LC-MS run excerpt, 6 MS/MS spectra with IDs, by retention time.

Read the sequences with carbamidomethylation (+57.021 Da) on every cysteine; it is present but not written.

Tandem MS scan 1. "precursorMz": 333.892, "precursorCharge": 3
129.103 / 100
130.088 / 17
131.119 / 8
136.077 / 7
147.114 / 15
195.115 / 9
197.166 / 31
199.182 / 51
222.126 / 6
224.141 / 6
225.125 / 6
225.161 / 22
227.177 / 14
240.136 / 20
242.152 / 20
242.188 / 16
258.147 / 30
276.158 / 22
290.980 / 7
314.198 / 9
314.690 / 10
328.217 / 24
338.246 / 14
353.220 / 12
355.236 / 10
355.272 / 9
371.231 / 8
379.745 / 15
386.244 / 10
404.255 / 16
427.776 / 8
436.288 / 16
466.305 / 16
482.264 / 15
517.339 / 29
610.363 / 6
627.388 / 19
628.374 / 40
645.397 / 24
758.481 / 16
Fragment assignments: y1 +K (147.114), y2 +E (276.158), y3 +K (404.255), y4 +L (517.339), y5 +Q (645.397), y6 +L (758.481), y6²⁺ (379.745), y7²⁺ +L (436.288), b2 +KL (242.188), b3 +L (355.272), y1-H2O (129.103), y1-NH3 (130.088), y2-H2O (258.147), y3-H2O (386.244), y5-H2O (627.388), y5-NH3 (628.374), y5-H2O²⁺ (314.198), y5-NH3²⁺ (314.690), y6-NH3²⁺ (371.231), y7-NH3²⁺ (427.776), b2-NH3 (225.161), b3-NH3 (338.246), b4-NH3 (466.305), p-NH3³⁺ (328.217), internal LL-CO (199.182), internal LL (227.177), internal LQ (242.152), internal LLQ (355.236)
Top hit: KLLQLKEK
ID confidence: very strong
Cleavages seen: 7 of 7 | From protein: Cytosolic 5'-nucleotidase 3A (NT5C3A, Q9H0P0)

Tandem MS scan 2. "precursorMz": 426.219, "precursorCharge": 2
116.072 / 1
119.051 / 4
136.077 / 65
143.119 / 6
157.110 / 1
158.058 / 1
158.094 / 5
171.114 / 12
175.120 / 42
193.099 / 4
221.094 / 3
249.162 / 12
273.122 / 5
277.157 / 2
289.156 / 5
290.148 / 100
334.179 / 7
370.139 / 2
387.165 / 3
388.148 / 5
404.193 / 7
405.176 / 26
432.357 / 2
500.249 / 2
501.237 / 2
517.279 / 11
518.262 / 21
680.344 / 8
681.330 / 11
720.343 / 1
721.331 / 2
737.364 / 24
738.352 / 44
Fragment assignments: y1 +R (175.120), y2 +D (290.148), y3 +N[Deamidated] (405.176), y4 +L (518.262), y5 +Y (681.330), y6 +G (738.352), b2 +IG (171.114), b3 +Y (334.179), y1-H2O (157.110), y1-NH3 (158.094), y2-NH3 (273.122), y3-H2O (387.165), y3-NH3 (388.148), y4-H2O (500.249), y4-NH3 (501.237), y6-H2O (720.343), a2 (143.119), internal GY-CO (193.099), internal GY (221.094), internal YL-CO (249.162), internal YL (277.157), immonium Y (136.077)
Top hit: IGYLN[Deamidated]DR
ID confidence: very strong
Cleavages seen: 6 of 6 | From protein: Cytosolic 5'-nucleotidase 3A (NT5C3A, Q9H0P0)

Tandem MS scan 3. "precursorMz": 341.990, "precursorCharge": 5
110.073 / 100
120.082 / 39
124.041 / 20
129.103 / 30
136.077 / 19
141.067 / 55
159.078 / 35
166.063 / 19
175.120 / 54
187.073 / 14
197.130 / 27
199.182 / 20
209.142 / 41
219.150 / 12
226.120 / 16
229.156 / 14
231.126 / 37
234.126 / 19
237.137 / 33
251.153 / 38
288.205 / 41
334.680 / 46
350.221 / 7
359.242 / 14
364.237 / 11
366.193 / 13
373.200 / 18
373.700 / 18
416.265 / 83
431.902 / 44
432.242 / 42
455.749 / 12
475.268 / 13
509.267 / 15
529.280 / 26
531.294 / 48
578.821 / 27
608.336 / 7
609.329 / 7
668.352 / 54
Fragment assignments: y1 +R (175.120), y2 +L (288.205), y3 +A (359.242), y4 +G (416.265), y5 +D (531.294), y6 +H (668.352), y6²⁺ (334.680), y9²⁺ +FNK (529.280), y10²⁺ +V (578.821), y11³⁺ +H (431.902), b2 +GE (187.073), b8²⁺ (455.749), a2 (159.078), internal HV-CO (209.142), internal HV (237.137), internal IH (251.153), internal IHV (350.221), internal LIH (364.237), immonium H (110.073), immonium F (120.082)
Top hit: GELIHVFNKHDGALR
ID confidence: very strong
Cleavages seen: 11 of 14 | From protein: Cytosolic 5'-nucleotidase 3A (NT5C3A, Q9H0P0)

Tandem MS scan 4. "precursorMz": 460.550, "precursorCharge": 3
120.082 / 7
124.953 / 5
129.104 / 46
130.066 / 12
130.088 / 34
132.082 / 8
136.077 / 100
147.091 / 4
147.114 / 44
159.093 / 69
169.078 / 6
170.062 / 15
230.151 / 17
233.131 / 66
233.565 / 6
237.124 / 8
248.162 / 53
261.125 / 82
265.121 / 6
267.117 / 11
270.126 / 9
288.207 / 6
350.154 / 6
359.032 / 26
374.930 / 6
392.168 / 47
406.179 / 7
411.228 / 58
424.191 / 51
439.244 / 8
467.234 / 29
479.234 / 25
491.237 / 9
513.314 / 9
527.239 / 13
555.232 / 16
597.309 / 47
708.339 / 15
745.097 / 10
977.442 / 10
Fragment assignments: y1 +K (147.114), y2 +T (248.162), y3 +Y (411.228), y4 +W (597.309), b2 +YP (261.125), b3 +Y (424.191), b4 +M (555.232), y1-H2O (129.104), y1-NH3 (130.088), y2-H2O (230.151), y5-H2O (708.339), b3-H2O (406.179), a2 (233.131), a4 (527.239), internal YT-CO (237.124), internal YT (265.121), internal WY (350.154), internal PYM (392.168), internal PYMV (491.237), immonium Y (136.077), immonium W (159.093)
Top hit: YPYMVEWYTK
ID confidence: strong
Cleavages seen: 7 of 9 | From protein: Cytosolic 5'-nucleotidase 3A (NT5C3A, Q9H0P0)

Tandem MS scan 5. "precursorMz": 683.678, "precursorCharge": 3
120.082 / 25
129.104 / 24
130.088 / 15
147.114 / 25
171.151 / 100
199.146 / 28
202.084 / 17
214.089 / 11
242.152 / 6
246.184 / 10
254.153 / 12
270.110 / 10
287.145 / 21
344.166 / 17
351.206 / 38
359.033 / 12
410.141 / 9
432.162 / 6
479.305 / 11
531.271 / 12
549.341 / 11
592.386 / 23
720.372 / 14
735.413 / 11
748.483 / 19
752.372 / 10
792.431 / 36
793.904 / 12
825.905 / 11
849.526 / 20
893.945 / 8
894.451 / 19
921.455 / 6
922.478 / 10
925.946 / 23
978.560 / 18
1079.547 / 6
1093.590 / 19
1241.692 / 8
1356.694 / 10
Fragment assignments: y1 +K (147.114), y3 +GF (351.206), y4 +K (479.305), y5 +L (592.386), y7 +GV (748.483), y8 +T (849.526), y9 +E (978.560), y10 +D (1093.590), y16²⁺ (925.946), b2 +VV (199.146), y1-H2O (129.104), y1-NH3 (130.088), y16-CH4SO²⁺ (893.945), a2 (171.151), internal SN (202.084), internal FM[Oxidation]D (410.141), immonium F (120.082)
Top hit: VVSNFM[Oxidation]DFDETGVLKGFK
ID confidence: very strong
Cleavages seen: 9 of 17 | From protein: Cytosolic 5'-nucleotidase 3A (NT5C3A, Q9H0P0)

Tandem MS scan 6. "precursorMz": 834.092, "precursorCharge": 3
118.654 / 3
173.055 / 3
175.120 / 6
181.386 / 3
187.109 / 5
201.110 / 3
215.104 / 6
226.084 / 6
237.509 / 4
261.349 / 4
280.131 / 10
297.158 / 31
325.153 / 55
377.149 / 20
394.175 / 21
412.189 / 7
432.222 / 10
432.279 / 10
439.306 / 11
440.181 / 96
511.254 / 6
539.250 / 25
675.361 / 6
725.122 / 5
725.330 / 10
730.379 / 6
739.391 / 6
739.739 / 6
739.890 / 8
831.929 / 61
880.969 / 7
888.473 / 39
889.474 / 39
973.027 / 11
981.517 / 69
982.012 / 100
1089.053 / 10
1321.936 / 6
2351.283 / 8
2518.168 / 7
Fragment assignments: y1 +R (175.120), y15²⁺ (831.929), y16²⁺ +L (888.473), y17²⁺ +W (981.517), b2 +[Gln->pyro-Glu]-QN (226.084), b3 +V (325.153), b4 +D (440.181), b5 +V (539.250), b6 +W (725.330), y14-NH3²⁺ (730.379), a3 (297.158), a4 (412.189), a5 (511.254), internal SV (187.109), internal VD (215.104), y17²⁺ iso1 (982.012)
Top hit: [Gln->pyro-Glu]-QNVDVWLWQLEGSSVVTMGGRR
ID confidence: strong
Cleavages seen: 7 of 21 | From protein: 3-hydroxyanthranilate 3,4-dioxygenase (HAAO, P46952)

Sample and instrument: The sample comes from Homo sapiens. Proteolysis: trypsin. The peptide ions were fragmented by HCD.